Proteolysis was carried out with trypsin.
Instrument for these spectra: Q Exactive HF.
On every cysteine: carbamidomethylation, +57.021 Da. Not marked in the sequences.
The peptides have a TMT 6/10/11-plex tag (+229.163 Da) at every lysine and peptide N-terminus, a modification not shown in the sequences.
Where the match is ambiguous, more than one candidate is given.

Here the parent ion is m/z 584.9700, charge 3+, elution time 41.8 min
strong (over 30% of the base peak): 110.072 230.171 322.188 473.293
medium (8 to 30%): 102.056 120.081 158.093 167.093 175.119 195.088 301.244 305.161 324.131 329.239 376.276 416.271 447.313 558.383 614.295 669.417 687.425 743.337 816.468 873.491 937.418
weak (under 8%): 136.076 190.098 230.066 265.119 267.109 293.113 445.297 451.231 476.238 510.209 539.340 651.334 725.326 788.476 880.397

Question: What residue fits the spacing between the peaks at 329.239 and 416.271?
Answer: Here the gap is 87.032, a match for serine (S) with its residue mass of 87.032.

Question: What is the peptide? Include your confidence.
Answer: {"VSGLTEGHEYEFR": "90%"}

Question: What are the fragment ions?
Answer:
110.072 imm. H
230.171 whole tag
473.293 b3
322.188 y2
743.337 y5
120.081 imm. F
175.119 y1
614.295 y4
873.491 b7
102.056 imm. E
167.093 int. GH-CO
329.239 b1
687.425 b5
416.271 b2
195.088 int. GH
301.244 a1
305.161 y2-NH3
158.093 y1-NH3
937.418 y7
816.468 b6
324.131 int. EGH
669.417 b5-H2O
265.119 int. EY-CO
293.113 int. EY
267.109 int. HE
725.326 y5-H2O
136.076 imm. Y
880.397 y6
451.231 y3
788.476 a6
445.297 a3

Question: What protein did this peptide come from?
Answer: Titin (Ttn, A2ASS6), residues 23505 to 23517.

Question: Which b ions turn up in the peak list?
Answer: b1, b2, b3, b5, b6 and b7.